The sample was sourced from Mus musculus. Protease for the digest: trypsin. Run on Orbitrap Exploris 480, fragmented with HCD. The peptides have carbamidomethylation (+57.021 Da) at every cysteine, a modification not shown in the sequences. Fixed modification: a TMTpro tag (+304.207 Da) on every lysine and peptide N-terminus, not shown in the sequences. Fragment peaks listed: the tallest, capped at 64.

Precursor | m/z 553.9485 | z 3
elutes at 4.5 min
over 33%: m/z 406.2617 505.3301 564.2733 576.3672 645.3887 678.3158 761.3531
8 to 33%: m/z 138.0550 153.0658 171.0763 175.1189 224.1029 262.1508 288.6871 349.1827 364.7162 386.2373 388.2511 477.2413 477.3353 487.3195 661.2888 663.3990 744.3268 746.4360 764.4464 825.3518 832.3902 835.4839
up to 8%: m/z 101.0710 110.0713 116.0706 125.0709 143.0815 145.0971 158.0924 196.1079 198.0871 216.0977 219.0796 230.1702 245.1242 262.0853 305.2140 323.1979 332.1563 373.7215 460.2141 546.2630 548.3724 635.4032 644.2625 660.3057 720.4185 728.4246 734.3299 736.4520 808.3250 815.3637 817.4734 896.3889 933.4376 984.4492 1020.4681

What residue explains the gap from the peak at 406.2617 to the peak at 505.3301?
Measured gap 99.0684 versus residue mass 99.0684: a match to valine (V).

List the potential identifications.
1. TVASTAM[Oxidation]NSQSSR (firm)

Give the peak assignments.
m/z 101.07: imm(Q)
m/z 158.09: y1-NH3
m/z 175.12: y1
m/z 198.09: SQ-H2O internal
m/z 216.10: SQ internal
m/z 219.08: AM[Oxidation] internal
m/z 245.12: y2-NH3
m/z 262.09: M[Oxidation]N internal
m/z 262.15: y2
m/z 305.21: tag ion
m/z 332.16: y3-NH3
m/z 349.18: y3
m/z 406.26: b1
m/z 460.21: y4-NH3
m/z 477.24: y4
m/z 477.34: a2
m/z 487.32: b2-H2O
m/z 505.33: b2
m/z 546.26: y5-H2O
m/z 548.37: a3
m/z 564.27: y5
m/z 576.37: b3
m/z 635.40: a4
m/z 645.39: b4-H2O
m/z 660.31: y6-H2O
m/z 661.29: y6-NH3
m/z 663.40: b4
m/z 678.32: y6
m/z 736.45: a5
m/z 746.44: b5-H2O
m/z 761.35: y7-CH4SO
m/z 764.45: b5
m/z 808.33: y7-NH3
m/z 817.47: b6-H2O
m/z 825.35: y7
m/z 832.39: y8-CH4SO
m/z 835.48: b6
m/z 896.39: y8
m/z 933.44: y9-CH4SO
m/z 1020.47: y10-CH4SO

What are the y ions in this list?
y1, y2, y3, y4, y5, y6, y7 and y8.

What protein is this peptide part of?
Chromosome-associated kinesin KIF4 (Kif4, P33174), residues 200 to 212.